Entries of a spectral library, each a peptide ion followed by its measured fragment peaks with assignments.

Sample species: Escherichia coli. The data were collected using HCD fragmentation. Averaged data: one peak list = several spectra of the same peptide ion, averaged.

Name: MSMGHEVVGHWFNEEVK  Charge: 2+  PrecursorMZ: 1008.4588
147.1129: 0.280 "y1"
159.0916: 0.160 "imm W"
167.0924: 0.124 "int. GH-28"
191.0846: 0.076 "a2"
195.0875: 0.126 "int. GH"
219.0795: 0.111 "b2"
244.0923: 0.144 "int. NE"
246.1813: 0.500 "y2"
267.1084: 0.134 "int. HE"
332.1091: 0.064 "b3-18"
357.2130: 0.260 "y3-18"
373.1349: 0.232 "int. NEE"
375.2227: 0.248 "y3"
423.1966: 0.114 "int. GHEV"
455.1705: 0.137 "int. MGHE"
504.2652: 0.178 "y4"
516.2055: 0.536 "a5"
542.2023: 0.116
544.2004: 0.555 "b5"
618.3089: 0.449 "y5"
641.2632: 0.306
645.2474: 0.212 "a6"
655.2289: 0.134 "b6-18"
673.2428: 1.000 "b6"
744.3152: 0.225 "a7"
754.2996: 0.114 "b7-18"
756.8274: 0.100 "b13^2+"
765.3762: 0.419 "y6"
771.3223: 0.096
772.3110: 0.866 "b7"
805.8932: 0.088
821.3492: 0.196 "b14^2+"
834.4031: 0.075
843.3773: 0.206 "a8"
870.3861: 0.042
871.3804: 0.620 "b8"
877.3631: 0.092 "b15-17^2+"
885.8724: 0.357 "b15^2+"
899.9201: 0.067
900.3632: 0.111
928.4020: 0.222 "b9"
935.9068: 0.125
943.4363: 0.111
951.4563: 0.526 "y7"
990.4531: 0.073
999.9588: 0.217
1000.4432: 0.246
1037.4622: 0.130 "a10"
1065.4598: 0.362 "b10"
1088.5142: 0.247 "y8"
1145.5380: 0.800 "y9"
1244.6060: 0.642 "y10"
1251.5342: 0.199 "b11"
1343.6738: 0.430 "y11"
1399.6129: 0.159
1472.7170: 0.338 "y12"
1641.6851: 0.093 "b14"
1770.7314: 0.135 "b15"
Probability correct: 99%

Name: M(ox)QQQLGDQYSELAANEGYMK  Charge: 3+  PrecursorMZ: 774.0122
240.0985: 0.031
260.1072: 0.080
278.1547: 0.030 "y2"
308.1980: 0.076
316.1888: 0.024
325.1880: 0.026
353.1834: 0.024
368.1572: 0.024
388.1656: 0.069
391.2350: 0.025
405.1937: 0.031
409.2453: 0.049
411.1886: 0.094
498.2391: 0.060 "y4"
516.2236: 0.077
537.3041: 0.049
612.2803: 0.024
620.3420: 0.077
627.2819: 0.040 "y5"
629.3085: 0.069
636.3694: 0.045
638.3523: 0.190
741.3247: 0.090 "y6"
752.3976: 0.025
764.4364: 0.080
801.3570: 0.028
812.3618: 0.132 "y7"
834.4746: 0.079
837.4824: 0.032
847.4690: 0.037
848.4565: 0.051
852.4835: 1.000
865.4804: 0.300
883.3984: 0.121 "y8"
996.4831: 0.078 "y9"
1013.9651: 0.029 "y18-18^2+"
1014.4669: 0.041 "y18-18^2+ isotope"
1015.5112: 0.030
1037.4620: 0.024
1040.4755: 0.068
1061.5996: 0.043
1079.6115: 0.550
1081.6077: 0.030
1084.4980: 0.029
1101.5897: 0.047
1110.5472: 0.027
1125.5215: 0.055 "y10"
1127.5695: 0.156
1128.0438: 0.035
1128.5699: 0.233
1141.0271: 0.029
1144.0179: 0.035
1152.5330: 0.062
1178.5607: 0.094
1212.5585: 0.121 "y11"
1375.6202: 0.092 "y12"
1478.7650: 0.036
1486.6646: 0.032 "y13-17"
1503.6791: 0.054 "y13"
1618.6986: 0.043 "y14"
1675.7314: 0.219 "y15"
1788.8153: 0.097 "y16"
1899.8752: 0.025
1916.8655: 0.030 "y17"
Probability correct: 99%